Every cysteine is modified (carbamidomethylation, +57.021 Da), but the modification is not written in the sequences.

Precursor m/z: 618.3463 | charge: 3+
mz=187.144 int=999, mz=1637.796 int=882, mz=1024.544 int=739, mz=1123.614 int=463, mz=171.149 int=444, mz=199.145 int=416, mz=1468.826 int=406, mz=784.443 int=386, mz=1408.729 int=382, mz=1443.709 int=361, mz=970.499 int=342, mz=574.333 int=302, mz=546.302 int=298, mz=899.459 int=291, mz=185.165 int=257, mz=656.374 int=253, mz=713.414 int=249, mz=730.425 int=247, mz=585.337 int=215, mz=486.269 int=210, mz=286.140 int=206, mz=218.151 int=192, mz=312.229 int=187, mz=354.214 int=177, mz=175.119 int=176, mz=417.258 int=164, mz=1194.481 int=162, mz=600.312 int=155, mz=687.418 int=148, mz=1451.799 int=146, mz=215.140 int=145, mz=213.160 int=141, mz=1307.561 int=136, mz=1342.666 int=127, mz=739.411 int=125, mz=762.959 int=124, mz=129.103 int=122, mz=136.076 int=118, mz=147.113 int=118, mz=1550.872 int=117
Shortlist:
- GDLVSRPIGEVLAEAK[Carbamyl]R (confidence 40%)
- something else (confidence 60%)
Measured neutral mass: 1852.017 Da
Identified fragments: 175.119 is y1, 286.140 is b3, 417.258 is y3, 546.302 is y4, 600.312 is y5-NH3, 730.425 is y6, 1024.544 is b10, 1123.614 is b11, 1451.799 is y13-NH3, 1468.826 is y13, 1550.872 is y14-NH3

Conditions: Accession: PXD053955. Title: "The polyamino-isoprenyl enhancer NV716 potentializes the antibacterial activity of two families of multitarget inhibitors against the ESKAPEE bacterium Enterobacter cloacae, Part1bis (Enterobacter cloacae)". The biological source of the sample is Enterobacter cloacae. The proteins had been digested by trypsin. Spectra from Q Exactive Plus. Peaks come from MaxQuant's processed lists, in which most multiply charged fragments are given as 1+.